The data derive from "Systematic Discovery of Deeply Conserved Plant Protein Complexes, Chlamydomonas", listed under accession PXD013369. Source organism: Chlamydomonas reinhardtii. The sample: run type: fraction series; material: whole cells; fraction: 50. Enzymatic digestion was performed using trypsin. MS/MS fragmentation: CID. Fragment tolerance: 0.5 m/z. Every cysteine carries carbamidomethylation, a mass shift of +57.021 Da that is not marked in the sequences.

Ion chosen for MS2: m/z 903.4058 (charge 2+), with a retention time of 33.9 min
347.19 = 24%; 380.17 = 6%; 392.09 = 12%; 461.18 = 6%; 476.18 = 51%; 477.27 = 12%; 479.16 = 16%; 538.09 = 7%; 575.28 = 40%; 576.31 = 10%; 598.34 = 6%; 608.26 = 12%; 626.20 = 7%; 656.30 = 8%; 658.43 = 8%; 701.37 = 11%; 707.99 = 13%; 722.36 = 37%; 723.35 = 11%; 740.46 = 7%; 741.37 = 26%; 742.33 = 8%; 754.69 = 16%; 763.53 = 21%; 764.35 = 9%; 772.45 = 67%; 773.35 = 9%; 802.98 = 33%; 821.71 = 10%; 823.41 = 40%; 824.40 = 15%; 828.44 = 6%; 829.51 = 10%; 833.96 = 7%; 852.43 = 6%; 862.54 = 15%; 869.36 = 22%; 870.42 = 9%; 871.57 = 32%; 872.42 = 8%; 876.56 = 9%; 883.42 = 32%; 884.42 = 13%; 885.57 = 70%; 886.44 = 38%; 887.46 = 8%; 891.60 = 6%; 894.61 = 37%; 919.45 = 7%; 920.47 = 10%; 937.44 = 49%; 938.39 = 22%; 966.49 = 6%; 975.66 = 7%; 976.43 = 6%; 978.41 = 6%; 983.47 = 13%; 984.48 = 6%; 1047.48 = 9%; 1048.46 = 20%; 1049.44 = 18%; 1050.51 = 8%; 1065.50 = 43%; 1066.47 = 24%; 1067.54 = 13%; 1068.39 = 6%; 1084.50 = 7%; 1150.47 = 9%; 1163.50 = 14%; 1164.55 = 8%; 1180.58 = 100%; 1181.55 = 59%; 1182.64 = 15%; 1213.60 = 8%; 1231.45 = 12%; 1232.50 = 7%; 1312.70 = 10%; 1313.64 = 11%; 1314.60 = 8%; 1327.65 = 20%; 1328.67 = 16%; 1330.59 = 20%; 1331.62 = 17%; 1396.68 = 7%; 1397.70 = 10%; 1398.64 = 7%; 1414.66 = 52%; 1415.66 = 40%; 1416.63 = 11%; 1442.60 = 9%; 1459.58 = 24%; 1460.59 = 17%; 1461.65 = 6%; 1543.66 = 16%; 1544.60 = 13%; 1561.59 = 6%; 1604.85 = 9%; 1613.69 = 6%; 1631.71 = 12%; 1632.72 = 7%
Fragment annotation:
- y10, 1180.58
- y13++, 772.45
- y10 isotope, 1181.55
- y12, 1414.66
- y4, 476.18
- y8, 937.44
- y9, 1065.50
- y7, 823.41
- y12 isotope, 1415.66
- y5, 575.28
- y6, 722.36
- precursor-H2O++, 894.61
- b6, 741.37
- y3, 347.19
- b12, 1459.58
- b7, 869.36
- y8 isotope, 938.39
- y9-NH3, 1048.46
- b11, 1330.59
- y11, 1327.65
- b12 isotope, 1460.59
- b11 isotope, 1331.62
- y11 isotope, 1328.67
- b4, 479.16
- y13, 1543.66
- y7 isotope, 824.40
- y10-NH3, 1163.50
- y13 isotope, 1544.60
- b8, 983.47
- y12++, 707.99
- b5-H2O, 608.26
- b10, 1231.45
- y4 isotope, 477.27
- b14, 1631.71
- b3, 392.09
- y5 isotope, 576.31
- y9-H2O, 1047.48
- b7 isotope, 870.42
- b12-NH3, 1442.60
- y10-NH3 isotope, 1164.55
- b6 isotope, 742.33
- b10-H2O, 1213.60
- y12-H2O, 1396.68
- b9, 1084.50
- b10 isotope, 1232.50
- b5, 626.20
- y8-H2O, 919.45
- b14 isotope, 1632.72
- b7-NH3, 852.43
- b8 isotope, 984.48
- b4-H2O, 461.18
- b8-NH3, 966.49
- b14-H2O, 1613.69
- a5, 598.34
Top candidate: YVESFDQNTM[Oxidation]VETAR
Certainty: 0.99
Not ruled out: n/a
Modifications: oxidation on M10; Chemical formula: C76H116N20O29S; Precursor error: +1.8 ppm; Matched intensity: 65%; Bonds covered: 12 of 14; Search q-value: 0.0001; Measured neutral mass: 1804.797 Da